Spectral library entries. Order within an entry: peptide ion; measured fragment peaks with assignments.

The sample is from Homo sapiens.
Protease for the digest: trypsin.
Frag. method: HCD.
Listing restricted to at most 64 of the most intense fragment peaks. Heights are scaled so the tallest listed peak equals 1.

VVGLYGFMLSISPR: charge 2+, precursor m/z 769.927
120.081, Intensität 0.150 "immonium F"
129.102, Intensität 0.086
136.076, Intensität 0.317 "immonium Y"
143.117, Intensität 0.082
147.112, Intensität 0.089
169.097, Intensität 0.082
171.149, Intensität 0.424 "a2"
175.119, Intensität 0.049 "y1"
183.112, Intensität 0.044
199.107, Intensität 0.122
199.144, Intensität 0.335 "b2"
200.139, Intensität 0.396
221.128, Intensität 0.676
227.102, Intensität 0.221
228.134, Intensität 0.125
248.160, Intensität 0.099
249.123, Intensität 0.702
256.165, Intensität 0.698 "b3"
263.139, Intensität 0.048
270.181, Intensität 0.088 "internal-VGL"
272.172, Intensität 0.137 "y2"
298.138, Intensität 0.040
313.025, Intensität 0.081
314.134, Intensität 0.080
320.159, Intensität 0.184
324.228, Intensität 0.043
334.175, Intensität 0.092 "internal-GLY"
341.255, Intensität 0.348 "a4"
356.144, Intensität 0.219
359.204, Intensität 0.234 "y3"
361.244, Intensität 0.110
369.250, Intensität 0.121 "b4"
391.196, Intensität 0.117 "internal-GLYG"
405.246, Intensität 0.039
406.801, Intensität 0.041
427.184, Intensität 0.039
433.243, Intensität 0.114 "internal-VGLY"
449.201, Intensität 0.044
469.228, Intensität 0.109
477.195, Intensität 0.044
487.292, Intensität 0.039
559.320, Intensität 0.305 "y5"
609.327, Intensität 0.336
609.826, Intensität 0.537
644.851, Intensität 0.040
645.349, Intensität 0.146
662.381, Intensität 0.038
672.407, Intensität 0.241 "y6"
749.424, Intensität 0.195
803.443, Intensität 0.377 "y7"
862.494, Intensität 0.140
950.516, Intensität 0.252 "y8"
991.547, Intensität 0.175
1007.533, Intensität 1.000 "y9"
1076.447, Intensität 0.047
1120.599, Intensität 0.097
1121.597, Intensität 0.152
1147.479, Intensität 0.092
1170.594, Intensität 0.878 "y10"
1217.641, Intensität 0.293
1218.648, Intensität 0.374
1289.689, Intensität 0.091
1310.535, Intensität 0.094
1340.699, Intensität 0.469 "y12"
Confidence: highly likely